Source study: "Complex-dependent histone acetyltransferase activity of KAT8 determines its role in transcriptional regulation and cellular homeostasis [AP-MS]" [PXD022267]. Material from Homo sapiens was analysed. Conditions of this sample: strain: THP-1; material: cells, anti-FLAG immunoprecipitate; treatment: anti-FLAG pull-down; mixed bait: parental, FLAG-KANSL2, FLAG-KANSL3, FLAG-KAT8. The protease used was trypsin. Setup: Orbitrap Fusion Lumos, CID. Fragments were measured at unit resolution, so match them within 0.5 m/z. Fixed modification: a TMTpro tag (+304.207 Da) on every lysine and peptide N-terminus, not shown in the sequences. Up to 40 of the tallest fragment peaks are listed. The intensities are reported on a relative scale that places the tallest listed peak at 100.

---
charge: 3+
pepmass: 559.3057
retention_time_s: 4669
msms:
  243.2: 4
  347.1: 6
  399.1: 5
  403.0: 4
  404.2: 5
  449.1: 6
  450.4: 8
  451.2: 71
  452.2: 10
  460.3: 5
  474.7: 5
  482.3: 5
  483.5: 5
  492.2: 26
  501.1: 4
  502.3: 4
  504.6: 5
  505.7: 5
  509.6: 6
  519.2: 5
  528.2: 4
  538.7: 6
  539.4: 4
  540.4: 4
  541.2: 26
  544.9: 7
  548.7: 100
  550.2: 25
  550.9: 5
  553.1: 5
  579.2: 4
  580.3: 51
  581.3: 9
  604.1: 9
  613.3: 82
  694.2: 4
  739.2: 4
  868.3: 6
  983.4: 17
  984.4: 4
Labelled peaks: y1 +K = 451.2 | y2 +E = 580.3 | y3²⁺ +L = 347.1 | b4 = 739.2 | b5 +E = 868.3 | b6 +D = 983.4 | b6²⁺ = 492.2 | b7²⁺ or y7²⁺ = 548.7 | b8²⁺ or y8²⁺ = 613.3 | b6 13C = 984.4
ID: FESAEDLEK (prob. 99%)
Mods: only the fixed ones | Elemental formula: C62[13C]14H120N12[15N]4O25 | Calculated mass: 1674.8962 Da | Precursor error: -0.5 ppm | Cleavages seen: 5 of 8 | Species: Homo sapiens | Peptide ends: one end was not made by the enzyme | Residues the ladder does not order: F1-A4